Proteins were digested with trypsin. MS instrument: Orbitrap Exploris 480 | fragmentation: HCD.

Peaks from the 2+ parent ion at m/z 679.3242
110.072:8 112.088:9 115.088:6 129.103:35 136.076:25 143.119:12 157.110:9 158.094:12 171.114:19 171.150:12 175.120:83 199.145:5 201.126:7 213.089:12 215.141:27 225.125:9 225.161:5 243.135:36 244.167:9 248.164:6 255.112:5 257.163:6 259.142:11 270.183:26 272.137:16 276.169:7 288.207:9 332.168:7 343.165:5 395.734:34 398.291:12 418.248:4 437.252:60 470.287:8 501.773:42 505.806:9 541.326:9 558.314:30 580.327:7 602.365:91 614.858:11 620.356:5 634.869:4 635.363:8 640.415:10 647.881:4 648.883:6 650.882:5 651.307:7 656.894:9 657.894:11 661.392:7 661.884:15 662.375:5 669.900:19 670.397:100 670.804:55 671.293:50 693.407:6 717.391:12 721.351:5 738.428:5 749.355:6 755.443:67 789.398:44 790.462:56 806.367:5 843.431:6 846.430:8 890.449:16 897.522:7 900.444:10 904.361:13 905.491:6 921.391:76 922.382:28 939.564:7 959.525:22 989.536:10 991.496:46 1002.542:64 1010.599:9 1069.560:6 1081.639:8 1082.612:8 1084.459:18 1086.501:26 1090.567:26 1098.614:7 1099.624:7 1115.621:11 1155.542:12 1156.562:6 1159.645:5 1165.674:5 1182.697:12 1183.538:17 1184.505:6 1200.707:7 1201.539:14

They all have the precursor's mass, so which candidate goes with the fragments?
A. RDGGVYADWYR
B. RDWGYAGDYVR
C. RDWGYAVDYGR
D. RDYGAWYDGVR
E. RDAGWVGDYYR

Choice B, RDWGYAGDYVR. Totals of matched b and y ions: 5 for A, 9 for B, 5 for C, 6 for D and 5 for E.

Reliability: 0.99
Peak assignments: 112.088: imm R-NH3 | 136.076: imm Y | 157.110: y1-H2O | 158.094: y1-NH3 | 175.120: y1 | 255.112: b2-NH3 | 257.163: y2-NH3 | 272.137: b2 | 437.252: y3 | 670.804: prec-NH3 2+ | 721.351: a6 | 749.355: b6 | 806.367: b7 | 900.444: y8 | 904.361: b8-NH3 | 921.391: b8 | 1084.459: b9 | 1086.501: y9 | 1183.538: b10 | 1184.505: y10-NH3 | 1201.539: y10
Probable co-eluting peptide: KLRIEDALAATR (2+, m/z 678.91): 276.169: y2 | 398.291: b3 | 602.365: y6 | 640.415: b5 | 717.391: y7 | 755.443: b6 | 939.564: b8 | 959.525: y9 | 1081.639: b10 | 1115.621: y10 | 1182.697: b11